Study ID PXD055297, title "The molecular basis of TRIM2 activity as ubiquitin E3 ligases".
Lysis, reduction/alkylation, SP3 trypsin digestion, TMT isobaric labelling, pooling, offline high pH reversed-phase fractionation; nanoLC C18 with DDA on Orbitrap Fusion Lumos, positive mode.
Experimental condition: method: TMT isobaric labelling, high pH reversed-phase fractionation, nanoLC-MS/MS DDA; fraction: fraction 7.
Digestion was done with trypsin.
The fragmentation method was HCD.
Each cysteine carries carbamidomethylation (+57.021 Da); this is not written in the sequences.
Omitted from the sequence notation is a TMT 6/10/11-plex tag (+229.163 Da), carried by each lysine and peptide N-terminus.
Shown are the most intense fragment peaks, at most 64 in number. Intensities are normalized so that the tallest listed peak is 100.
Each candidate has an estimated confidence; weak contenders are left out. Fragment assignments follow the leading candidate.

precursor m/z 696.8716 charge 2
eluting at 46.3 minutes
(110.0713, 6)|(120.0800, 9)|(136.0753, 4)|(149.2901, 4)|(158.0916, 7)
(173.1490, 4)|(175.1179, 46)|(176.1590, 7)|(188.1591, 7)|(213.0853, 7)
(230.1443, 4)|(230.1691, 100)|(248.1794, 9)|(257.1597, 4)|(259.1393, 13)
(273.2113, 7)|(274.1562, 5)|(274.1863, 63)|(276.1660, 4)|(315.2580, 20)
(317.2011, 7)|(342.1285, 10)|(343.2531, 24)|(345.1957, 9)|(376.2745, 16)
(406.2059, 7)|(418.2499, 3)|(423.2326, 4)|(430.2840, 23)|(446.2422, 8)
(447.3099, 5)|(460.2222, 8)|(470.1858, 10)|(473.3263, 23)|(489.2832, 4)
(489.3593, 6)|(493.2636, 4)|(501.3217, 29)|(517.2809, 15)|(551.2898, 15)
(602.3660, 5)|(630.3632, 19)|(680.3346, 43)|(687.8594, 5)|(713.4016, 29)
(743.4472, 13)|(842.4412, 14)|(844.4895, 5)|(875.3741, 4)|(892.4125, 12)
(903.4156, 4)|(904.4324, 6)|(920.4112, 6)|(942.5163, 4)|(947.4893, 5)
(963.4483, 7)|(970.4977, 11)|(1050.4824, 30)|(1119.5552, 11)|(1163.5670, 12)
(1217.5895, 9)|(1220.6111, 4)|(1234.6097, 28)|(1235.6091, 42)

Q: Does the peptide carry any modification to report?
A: None.

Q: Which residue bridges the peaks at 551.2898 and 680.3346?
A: Difference 129.0448, in line with glutamate (E) (residue mass 129.0426).

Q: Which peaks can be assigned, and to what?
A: y1 at 175.1179, y2 at 276.1660, y3 at 423.2326, y4 at 551.2898, y5 at 680.3346, y7 at 892.4125, y8 at 963.4483, y9 at 1050.4824, b1 at 343.2531, b2 at 430.2840, b3 at 501.3217, b5 at 713.4016, b6 at 842.4412, b7 at 970.4977, y1-NH3 at 158.0916, y2-NH3 at 259.1393, y3-NH3 at 406.2059, a1 at 315.2580, a3 at 473.3263, precursor-H2O(2+) at 687.8594, internal-PD at 213.0853, internal-PDE at 342.1285, internal-PDEQ at 470.1858, immonium F at 120.0800, tag ion at 230.1691

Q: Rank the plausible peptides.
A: ISAPDEQFTR [99%]